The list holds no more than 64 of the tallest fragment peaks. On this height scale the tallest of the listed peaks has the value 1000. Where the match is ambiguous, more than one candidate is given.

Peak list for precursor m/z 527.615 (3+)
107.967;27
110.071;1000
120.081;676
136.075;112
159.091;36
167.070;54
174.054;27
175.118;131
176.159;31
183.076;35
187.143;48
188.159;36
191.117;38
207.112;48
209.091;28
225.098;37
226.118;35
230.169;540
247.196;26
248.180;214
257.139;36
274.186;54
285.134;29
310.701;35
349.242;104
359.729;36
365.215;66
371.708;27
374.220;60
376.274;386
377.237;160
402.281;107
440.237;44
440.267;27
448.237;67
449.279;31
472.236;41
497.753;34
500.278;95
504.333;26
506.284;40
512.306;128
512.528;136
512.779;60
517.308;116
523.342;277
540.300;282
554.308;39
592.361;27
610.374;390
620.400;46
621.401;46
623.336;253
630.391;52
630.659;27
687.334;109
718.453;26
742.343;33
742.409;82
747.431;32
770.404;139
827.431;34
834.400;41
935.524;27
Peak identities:
* 110.07 = immonium H
* 120.08 = immonium F
* 230.17 = tag ion
* 610.37 = y3+
* 376.27 = y1+
* 540.30 = b2+
* 523.34 = y2+
* 623.34 = b3-CH4SO+
* 377.24 = b1+
* 770.40 = b4-CH4SO+
* 512.31 = a2+
* 136.08 = immonium Y
* 687.33 = b3+
* 349.24 = a1+
* 365.22 = y4-H2O++
* 374.22 = y4++
* 834.40 = b4+
* 506.28 = precursor-CH4SO+++
* 225.10 = HS internal
* 257.14 = FH-CO internal
* 747.43 = y4+
* 285.13 = FH internal
* 592.36 = y3-H2O+
Best candidate: [+229.1629]-FYM[+15.9949]FHSFK[+229.1629]
Reliability: secure
Calculated monoisotopic mass: 1579.8263 Da
Explained intensity: 69%
Backbone bonds with an ion: 7 of 7
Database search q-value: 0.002
Protein: Cyclin-K (Ccnk, O88874)
Protein positions: 81-88
Order not shown by the fragments: none

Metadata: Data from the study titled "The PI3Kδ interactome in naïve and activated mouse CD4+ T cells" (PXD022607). The sample was prepared from Mus musculus. Sample conditions: material: CD4+ T cell blasts; extract: streptavidin affinity purification; mixed: p110δ-AviTag vs control pull-down, unstimulated vs TCR-stimulated. Digest: trypsin. Instrument: Q Exactive Plus, HCD.